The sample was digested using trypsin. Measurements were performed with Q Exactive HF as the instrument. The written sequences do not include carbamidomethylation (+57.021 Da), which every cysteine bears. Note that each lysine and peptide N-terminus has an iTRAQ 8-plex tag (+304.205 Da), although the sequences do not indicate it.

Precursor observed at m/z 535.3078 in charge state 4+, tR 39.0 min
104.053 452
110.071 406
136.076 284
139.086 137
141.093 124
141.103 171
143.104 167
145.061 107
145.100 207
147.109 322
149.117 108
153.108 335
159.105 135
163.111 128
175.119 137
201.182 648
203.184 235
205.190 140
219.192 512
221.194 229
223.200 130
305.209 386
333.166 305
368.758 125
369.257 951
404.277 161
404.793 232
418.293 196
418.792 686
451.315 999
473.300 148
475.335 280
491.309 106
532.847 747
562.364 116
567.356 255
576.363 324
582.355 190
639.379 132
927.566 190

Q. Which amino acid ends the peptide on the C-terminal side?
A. Residue: lysine (K).

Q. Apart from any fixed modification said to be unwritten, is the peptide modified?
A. No, none.

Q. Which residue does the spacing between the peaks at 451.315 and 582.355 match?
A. The gap equals 131.040 and corresponds to methionine (M), which has a residue mass of 131.040.

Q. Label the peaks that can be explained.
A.
| m/z | ion |
|---|---|
| 451.315 | y_1 +K |
| 582.355 | y_2 +M |
| 639.379 | y_3 +G |
| 369.257 | b_1^2 +K |
| 418.792 | b_2^2 +V |
| 475.335 | b_3^2 +L |
| 532.847 | b_4^2 +D |
| 576.363 | b_5^2 +S |
| 567.356 | b_5-18^2 |
| 104.053 | imm M |
| 305.209 | whole tag |

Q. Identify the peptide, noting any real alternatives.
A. KVLDSFSNGMK [fairly high]